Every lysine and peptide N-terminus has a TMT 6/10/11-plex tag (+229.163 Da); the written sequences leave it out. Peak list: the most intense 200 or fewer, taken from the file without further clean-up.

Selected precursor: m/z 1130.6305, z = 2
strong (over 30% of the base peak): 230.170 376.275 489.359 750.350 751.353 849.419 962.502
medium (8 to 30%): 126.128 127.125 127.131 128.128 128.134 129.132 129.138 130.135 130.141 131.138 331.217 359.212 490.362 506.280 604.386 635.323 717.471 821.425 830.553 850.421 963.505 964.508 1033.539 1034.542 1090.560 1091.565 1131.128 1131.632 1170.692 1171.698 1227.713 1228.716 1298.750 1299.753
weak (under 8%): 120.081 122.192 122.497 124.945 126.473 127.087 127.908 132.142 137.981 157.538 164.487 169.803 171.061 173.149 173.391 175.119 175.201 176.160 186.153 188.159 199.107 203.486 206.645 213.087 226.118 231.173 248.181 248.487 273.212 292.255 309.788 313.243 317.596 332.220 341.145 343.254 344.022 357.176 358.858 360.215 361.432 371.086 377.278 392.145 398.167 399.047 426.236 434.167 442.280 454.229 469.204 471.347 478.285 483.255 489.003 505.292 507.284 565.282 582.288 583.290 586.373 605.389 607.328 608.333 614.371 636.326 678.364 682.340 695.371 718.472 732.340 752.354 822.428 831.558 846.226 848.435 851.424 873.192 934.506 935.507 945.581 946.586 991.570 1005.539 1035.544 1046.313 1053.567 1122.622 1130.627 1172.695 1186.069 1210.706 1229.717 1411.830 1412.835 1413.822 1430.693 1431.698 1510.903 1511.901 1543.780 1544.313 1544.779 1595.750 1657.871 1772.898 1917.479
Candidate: EFEDVLAGPQDLIDLK
Assignment confidence: very high, 99%
Modified residues: only the fixed ones; Monoisotopic mass: 2259.2404 Da; Intensity explained: 91%; Cleavages seen: 14 of 15; Protein match: TBC1 domain family member 13 (GAPsec, Q95TT8); Residues: 10-25
Labelled peaks: y1 (376.275); y2 (489.359); y3 (604.386); y4 (717.471); y5 (830.553); y6 (945.581); y8 (1170.692); y9 (1227.713); y10 (1298.750); y11 (1411.830); y12 (1510.903); b1 (359.212); b2 (506.280); b3 (635.323); b4 (750.350); b5 (849.419); b6 (962.502); b7 (1033.539); b8 (1090.560); b11 (1430.693); b12 (1543.780); y2-H2O (471.347); y3-H2O (586.373); b4-H2O (732.340); a1 (331.217); a2 (478.285); a3 (607.328); a5 (821.425); a6 (934.506); a7 (1005.539); p^2 (1130.627); internal PQ (226.118); internal PQD (341.145); internal QDL (357.176); internal FED (392.145); internal GPQD (398.167); internal PQDL (454.229); internal PQDLID (682.340); imm. F (120.081); intact tag (230.170); reporter (126.128); reporter (127.125); reporter (127.131); reporter (128.128); reporter (128.134); reporter (129.132); reporter (129.138); reporter (130.135); reporter (130.141); reporter (131.138); reporter+i (132.142); intact tag+i (231.173); a1+i (332.220); b1+i (360.215); y1+i (377.278); y2+i (490.362); b2+i (507.284); y3+i (605.389); a3+i (608.333); b3+i (636.326); y4+i (718.472); b4+i (751.353); b4+2i (752.354); a5+i (822.428); y5+i (831.558); b5+i (850.421); b5+2i (851.424); a6+i (935.507); y6+i (946.586); b6+i (963.505); b6+2i (964.508); b7+i (1034.542); b7+2i (1035.544); b8+i (1091.565); y8+i (1171.698); y8+2i (1172.695); y9+i (1228.716); y9+2i (1229.717); y10+i (1299.753); y11+i (1412.835); b11+i (1431.698); y12+i (1511.901); b12+i (1544.779)

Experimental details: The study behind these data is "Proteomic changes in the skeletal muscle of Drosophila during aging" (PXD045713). Species: Drosophila melanogaster. Sample conditions: run type: fraction series; strain: w1118; material: thorax (skeletal muscle), male; mixed conditions: age 1 week and 8 weeks; fraction: 12. Digestion enzyme: trypsin. Run on Orbitrap Fusion, fragmented with HCD.